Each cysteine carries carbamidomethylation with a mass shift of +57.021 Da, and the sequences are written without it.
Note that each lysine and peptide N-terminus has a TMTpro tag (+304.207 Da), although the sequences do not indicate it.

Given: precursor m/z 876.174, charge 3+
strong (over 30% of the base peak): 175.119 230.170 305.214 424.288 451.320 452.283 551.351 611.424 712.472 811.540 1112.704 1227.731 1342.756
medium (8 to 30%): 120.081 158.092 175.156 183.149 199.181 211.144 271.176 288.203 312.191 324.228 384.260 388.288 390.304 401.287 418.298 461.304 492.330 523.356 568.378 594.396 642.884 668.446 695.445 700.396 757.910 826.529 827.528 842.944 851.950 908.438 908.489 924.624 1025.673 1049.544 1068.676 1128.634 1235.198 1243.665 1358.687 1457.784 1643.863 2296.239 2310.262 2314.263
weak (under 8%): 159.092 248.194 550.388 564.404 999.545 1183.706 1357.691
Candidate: FVKWDDDSTIVTPIILR
Estimated probability: 99%
PTMs: only the fixed ones | Backbone bonds with an ion: 15 of 16 | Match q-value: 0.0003 | From protein: 1-phosphatidylinositol 4,5-bisphosphate phosphodiesterase beta-1 (Plcb1, P10687) | Position in protein: 28-44 | Taxon: Rattus norvegicus | Neutral mass: 2625.500 Da
Assigned peaks:
y1: 175.119
y2: 288.203
y3: 401.287
y5: 611.424
y6: 712.472
y7: 811.540
y8: 924.624
y9: 1025.673
y10: 1112.704
y11: 1227.731
y12: 1342.756
y13: 1457.784
y14: 1643.863
b1: 452.283
b2: 551.351
b3²⁺: 492.330
b5²⁺: 642.884
b6²⁺: 700.396
b7²⁺: 757.910
b9²⁺: 851.950
b10²⁺: 908.489
y1-NH3: 158.092
y2-NH3: 271.176
y3-NH3: 384.260
y5-NH3: 594.396
y6-NH3: 695.445
b9-H2O²⁺: 842.944
b12-H2O²⁺: 999.545
a1: 424.288
a2: 523.356
int PI-CO: 183.149
int PI: 211.144
int TPI: 312.191
int PII: 324.228
immonium F: 120.081
immonium W: 159.092
cleaved tag: 305.214

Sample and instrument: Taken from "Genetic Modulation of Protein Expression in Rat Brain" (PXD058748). The biological source of the sample is Rattus norvegicus. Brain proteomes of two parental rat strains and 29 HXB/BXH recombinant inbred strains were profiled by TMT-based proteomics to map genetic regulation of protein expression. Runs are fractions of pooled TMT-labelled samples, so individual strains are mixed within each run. Sample details: material: whole brain. Digestion of the proteins employed trypsin. The measurements used Orbitrap Fusion as the mass spectrometer and HCD for fragmentation.